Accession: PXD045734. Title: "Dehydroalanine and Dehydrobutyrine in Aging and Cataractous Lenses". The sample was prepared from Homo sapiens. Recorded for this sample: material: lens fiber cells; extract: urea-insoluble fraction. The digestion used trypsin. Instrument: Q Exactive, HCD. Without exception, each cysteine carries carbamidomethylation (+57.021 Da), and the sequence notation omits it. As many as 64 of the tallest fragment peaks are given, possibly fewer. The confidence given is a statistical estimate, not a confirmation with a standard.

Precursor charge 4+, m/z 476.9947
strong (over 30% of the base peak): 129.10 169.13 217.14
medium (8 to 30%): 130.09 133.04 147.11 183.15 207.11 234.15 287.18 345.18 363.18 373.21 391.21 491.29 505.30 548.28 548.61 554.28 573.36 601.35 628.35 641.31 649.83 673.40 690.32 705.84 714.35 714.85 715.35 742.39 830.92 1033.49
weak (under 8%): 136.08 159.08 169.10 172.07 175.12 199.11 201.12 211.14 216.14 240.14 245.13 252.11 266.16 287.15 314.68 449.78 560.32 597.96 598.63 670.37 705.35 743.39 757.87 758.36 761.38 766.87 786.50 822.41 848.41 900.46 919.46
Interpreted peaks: 147.11 is y1 +K, 234.15 is y2 +S, 491.29 is y4 +KE, 628.35 is y5 +H, 314.68 is y5^2, 742.39 is y6 +N, 900.46 is y8 +SA, 830.92 is y14^2, 554.28 is y14^3, 597.96 is y15^3 +M, 245.13 is b2 +LM, 129.10 is y1-18, 130.09 is y1-17, 216.14 is y2-18, 345.18 is y3-18, 822.41 is y14-17^2, 217.14 is a2, 391.21 is SFR internal, 133.04 is Imm-C(cam)
Likeliest peptide: LMSFRPICSANHKESK (confidence 99%)
Error: +5.3 ppm; Share of listed intensity explained: 36%; Source protein: Beta-crystallin A3 (CRYBA1, P05813); Position in protein: 110-125; Order not shown by the fragments: S3-C8, S9-A10, K13-E14